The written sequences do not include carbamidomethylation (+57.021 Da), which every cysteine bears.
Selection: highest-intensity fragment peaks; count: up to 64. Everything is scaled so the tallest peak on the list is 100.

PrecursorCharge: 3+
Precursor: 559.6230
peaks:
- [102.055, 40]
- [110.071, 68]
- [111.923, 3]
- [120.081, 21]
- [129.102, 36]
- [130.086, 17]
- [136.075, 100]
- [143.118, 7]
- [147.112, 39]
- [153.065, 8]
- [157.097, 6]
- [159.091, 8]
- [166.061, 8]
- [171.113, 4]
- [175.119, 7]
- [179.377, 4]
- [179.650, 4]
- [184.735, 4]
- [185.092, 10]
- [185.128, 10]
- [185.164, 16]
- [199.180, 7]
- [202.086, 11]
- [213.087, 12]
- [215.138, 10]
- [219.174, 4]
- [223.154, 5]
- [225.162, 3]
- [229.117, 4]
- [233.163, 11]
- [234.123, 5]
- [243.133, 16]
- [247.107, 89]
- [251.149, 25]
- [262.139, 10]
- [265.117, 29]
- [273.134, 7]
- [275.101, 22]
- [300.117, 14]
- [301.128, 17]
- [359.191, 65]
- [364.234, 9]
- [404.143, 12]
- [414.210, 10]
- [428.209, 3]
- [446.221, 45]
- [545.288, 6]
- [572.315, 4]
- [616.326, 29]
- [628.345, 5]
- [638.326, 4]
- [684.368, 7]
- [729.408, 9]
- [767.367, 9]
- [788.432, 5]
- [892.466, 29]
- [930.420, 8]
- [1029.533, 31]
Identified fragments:
147.112  y1+
262.139  y2+
359.191  y3+
446.221  y4+
545.288  y5+
616.326  y6+
729.408  y7+
892.466  y8+
1029.533  y9+
628.345  y11++
129.102  y1-H2O+
130.086  y1-NH3+
428.209  y4-H2O+
684.368  y12-NH3++
275.101  b2-H2O+
404.143  b3-H2O+
767.367  b6-H2O+
930.420  b7-H2O+
102.055  a1+
265.117  a2+
143.118  AV-CO internal
157.097  SP-CO internal
171.113  AV internal
185.092  SP internal
185.128  LA internal
213.087  PD internal
215.138  EL-CO internal
223.154  LH-CO internal
243.133  EL internal
251.149  LH internal
273.134  HY-CO internal
300.117  SPD internal
301.128  HY internal
364.234  LLH internal
414.210  LHY internal
110.071  H immonium
136.075  Y immonium
Possible sequences:
  EYELLHYLAVSPDK: 0.99
Elemental formula: C78H117N17O24; Theoretical neutral mass: 1675.8457 Da; Backbone bonds with an ion: 10 of 13; Observed mass: 1675.847 Da; Order taken from the database: E1-E3

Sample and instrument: Digestion: trypsin. Acquisition instrument: Q Exactive. The software merged each recognised isotope cluster into one peak at charge 1.